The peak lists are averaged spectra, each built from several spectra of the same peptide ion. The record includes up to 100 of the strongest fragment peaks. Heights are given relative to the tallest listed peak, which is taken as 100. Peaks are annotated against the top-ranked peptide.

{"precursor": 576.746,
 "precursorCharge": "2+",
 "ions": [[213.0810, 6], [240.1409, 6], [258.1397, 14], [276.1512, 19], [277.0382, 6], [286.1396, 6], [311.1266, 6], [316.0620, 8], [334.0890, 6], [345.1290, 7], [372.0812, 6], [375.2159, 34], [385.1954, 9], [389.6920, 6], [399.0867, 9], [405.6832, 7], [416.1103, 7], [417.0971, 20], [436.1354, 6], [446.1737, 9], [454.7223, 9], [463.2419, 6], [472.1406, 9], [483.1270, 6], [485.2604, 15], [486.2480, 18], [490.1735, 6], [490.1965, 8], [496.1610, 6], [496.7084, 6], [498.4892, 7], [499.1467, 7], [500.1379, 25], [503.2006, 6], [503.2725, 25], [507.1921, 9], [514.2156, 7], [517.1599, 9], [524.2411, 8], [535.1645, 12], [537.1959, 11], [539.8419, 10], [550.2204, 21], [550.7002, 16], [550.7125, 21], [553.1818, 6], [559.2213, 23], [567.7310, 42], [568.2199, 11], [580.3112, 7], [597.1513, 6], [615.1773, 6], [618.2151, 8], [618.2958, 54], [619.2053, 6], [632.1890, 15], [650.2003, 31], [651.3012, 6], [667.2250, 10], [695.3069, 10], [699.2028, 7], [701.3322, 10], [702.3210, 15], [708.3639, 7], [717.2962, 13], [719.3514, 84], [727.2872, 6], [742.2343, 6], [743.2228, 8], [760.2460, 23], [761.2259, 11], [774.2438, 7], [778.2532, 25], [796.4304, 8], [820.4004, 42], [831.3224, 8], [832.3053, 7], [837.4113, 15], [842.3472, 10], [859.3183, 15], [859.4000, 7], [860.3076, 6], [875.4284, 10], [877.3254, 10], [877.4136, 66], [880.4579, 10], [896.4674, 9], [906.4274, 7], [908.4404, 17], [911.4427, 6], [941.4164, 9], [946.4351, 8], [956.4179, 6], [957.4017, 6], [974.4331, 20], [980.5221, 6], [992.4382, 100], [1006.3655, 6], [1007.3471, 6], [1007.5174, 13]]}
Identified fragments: 276.1512 = y2 +EK | 375.2159 = y3 +V | 503.2725 = y4 +Q | 618.2958 = y5 +D | 719.3514 = y6 +T | 820.4004 = y7 +T | 877.4136 = y8 +G | 992.4382 = y9 +N[Deamidated] | 535.1645 = b5 | 650.2003 = b6 +D | 778.2532 = b7 +Q | 877.3254 = b8 +V | 1006.3655 = b9 +E | 258.1397 = y2-H2O | 485.2604 = y4-H2O | 486.2480 = y4-NH3 | 701.3322 = y6-H2O | 702.3210 = y6-NH3 | 859.4000 = y8-H2O | 974.4331 = y9-H2O | 316.0620 = b3-NH3 | 416.1103 = b4-H2O | 417.0971 = b4-NH3 | 517.1599 = b5-H2O | 632.1890 = b6-H2O | 760.2460 = b7-H2O | 761.2259 = b7-NH3 | 859.3183 = b8-H2O | 860.3076 = b8-NH3 | 567.7310 = parent-H2O++ | 568.2199 = parent-NH3++
Likeliest peptide: C[Carbamidomethyl]N[Deamidated]GTTDQVEK
Est. probability: 99%
Competing matches: -
Theoretical neutral mass: 1151.4765 Da
Explained intensity: 56%
Protein: Triosephosphate isomerase, cytosolic (P12863)
Residues: 13-22
Species: Zea mays

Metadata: The sample was taken from Zea mays. For these spectra the fragmentation method was CID.